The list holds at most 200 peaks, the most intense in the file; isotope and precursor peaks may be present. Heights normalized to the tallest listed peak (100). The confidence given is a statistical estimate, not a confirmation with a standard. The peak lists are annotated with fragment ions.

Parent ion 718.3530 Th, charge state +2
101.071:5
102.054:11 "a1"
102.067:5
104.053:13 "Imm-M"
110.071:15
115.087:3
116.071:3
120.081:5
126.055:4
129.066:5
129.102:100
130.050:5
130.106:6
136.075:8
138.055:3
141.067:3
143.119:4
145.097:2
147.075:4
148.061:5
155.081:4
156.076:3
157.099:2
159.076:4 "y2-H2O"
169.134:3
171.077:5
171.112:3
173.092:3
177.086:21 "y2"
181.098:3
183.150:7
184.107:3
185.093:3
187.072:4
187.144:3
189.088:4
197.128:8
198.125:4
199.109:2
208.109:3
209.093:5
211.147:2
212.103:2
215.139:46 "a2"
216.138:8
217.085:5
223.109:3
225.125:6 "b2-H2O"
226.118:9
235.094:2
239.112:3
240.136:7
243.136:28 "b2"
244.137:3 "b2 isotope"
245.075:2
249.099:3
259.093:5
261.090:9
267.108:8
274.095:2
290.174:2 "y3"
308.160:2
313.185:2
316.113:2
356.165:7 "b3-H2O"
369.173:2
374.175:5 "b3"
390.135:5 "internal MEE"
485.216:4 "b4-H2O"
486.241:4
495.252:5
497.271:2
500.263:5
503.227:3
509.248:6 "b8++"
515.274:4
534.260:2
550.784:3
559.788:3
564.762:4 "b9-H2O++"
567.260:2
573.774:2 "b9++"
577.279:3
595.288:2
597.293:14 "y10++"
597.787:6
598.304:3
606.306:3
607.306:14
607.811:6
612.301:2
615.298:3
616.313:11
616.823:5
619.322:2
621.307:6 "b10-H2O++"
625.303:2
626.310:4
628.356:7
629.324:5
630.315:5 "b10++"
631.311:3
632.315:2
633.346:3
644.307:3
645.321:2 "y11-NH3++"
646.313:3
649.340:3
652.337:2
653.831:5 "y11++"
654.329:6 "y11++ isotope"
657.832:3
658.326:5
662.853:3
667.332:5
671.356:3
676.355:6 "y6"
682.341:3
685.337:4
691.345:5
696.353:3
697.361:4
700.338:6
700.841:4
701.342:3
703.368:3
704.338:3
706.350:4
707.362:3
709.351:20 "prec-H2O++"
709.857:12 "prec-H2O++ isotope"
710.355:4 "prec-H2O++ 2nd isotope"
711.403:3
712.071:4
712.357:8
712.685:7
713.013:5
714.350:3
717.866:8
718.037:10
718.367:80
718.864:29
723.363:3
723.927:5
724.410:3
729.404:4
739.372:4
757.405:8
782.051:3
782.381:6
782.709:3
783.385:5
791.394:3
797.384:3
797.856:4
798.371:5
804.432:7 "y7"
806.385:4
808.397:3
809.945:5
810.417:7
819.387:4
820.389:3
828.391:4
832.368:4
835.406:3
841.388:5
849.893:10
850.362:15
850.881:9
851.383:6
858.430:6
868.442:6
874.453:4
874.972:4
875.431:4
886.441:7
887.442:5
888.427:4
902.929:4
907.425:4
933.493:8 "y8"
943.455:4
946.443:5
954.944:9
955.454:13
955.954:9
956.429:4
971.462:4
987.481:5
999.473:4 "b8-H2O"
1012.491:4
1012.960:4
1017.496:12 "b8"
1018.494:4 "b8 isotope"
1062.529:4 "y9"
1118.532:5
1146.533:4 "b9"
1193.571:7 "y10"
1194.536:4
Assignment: ELMEEKKEEITG
How sure: 99%
Other contenders: n/a
Calculated mass: 1434.6912 Da; Mass error: +0.2 ppm; Share of listed intensity explained: 24%; Bond coverage: 9 of 11; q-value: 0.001

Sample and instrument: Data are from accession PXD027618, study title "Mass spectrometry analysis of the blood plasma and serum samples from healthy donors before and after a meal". The specimen is from Homo sapiens. Sample details: material: blood serum; clinical group: healthy; extract: endogenous peptides (below 10 kDa ultrafiltrate, C18 desalted). Measurement was carried out with no protease digestion. Instrument | Q Exactive HF.